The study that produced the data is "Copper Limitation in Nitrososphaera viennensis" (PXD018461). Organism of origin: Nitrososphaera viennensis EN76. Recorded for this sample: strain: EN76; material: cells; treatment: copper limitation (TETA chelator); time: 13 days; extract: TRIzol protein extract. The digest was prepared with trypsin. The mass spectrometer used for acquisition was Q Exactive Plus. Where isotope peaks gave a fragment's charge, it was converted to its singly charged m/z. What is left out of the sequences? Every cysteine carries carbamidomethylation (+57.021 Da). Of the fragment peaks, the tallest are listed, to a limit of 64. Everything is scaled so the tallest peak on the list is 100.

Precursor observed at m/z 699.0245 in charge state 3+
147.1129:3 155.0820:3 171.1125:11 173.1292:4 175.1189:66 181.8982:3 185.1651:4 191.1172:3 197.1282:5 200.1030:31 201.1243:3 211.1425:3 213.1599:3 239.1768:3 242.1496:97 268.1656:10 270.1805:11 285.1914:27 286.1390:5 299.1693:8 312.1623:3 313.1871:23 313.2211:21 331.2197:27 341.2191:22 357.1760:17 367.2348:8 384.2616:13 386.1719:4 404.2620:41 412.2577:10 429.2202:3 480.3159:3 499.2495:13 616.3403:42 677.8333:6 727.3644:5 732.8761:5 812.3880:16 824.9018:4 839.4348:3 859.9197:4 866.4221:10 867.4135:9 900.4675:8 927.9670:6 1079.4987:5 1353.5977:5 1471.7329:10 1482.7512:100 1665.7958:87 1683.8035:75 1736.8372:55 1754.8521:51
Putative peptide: AGLVAPDETTFDYIRDRR
Probability correct: 90%
Not ruled out: none found
Modified residues: none
Molecular formula: C91H143N27O30
Monoisotopic mass: 2094.0494 Da
Mass error: +1.1 ppm
Bond coverage: 6 of 17
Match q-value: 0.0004
Taxon: Nitrososphaera viennensis
Neutral mass: 2094.052 Da
Stretches of unproven order: A1-L3, P6-D7, E8-D16
Interpreted peaks: b3 242.1496 | y13-H2O 1665.7958 | y13 1683.8035 | y1 175.1189 | y14-H2O 1736.8372 | y14 1754.8521 | y2 331.2197 | b4 341.2191 | a4 313.2211 | a5 384.2616 | int(GLV) 270.1805 | int(GL) 171.1125 | int(VAP) 268.1656 | y11 1471.7329 | b5 412.2577 | y11-H2O^2+ 727.3644 | int(LV-CO) 185.1651 | y3-NH3 429.2202 | int(LV) 213.1599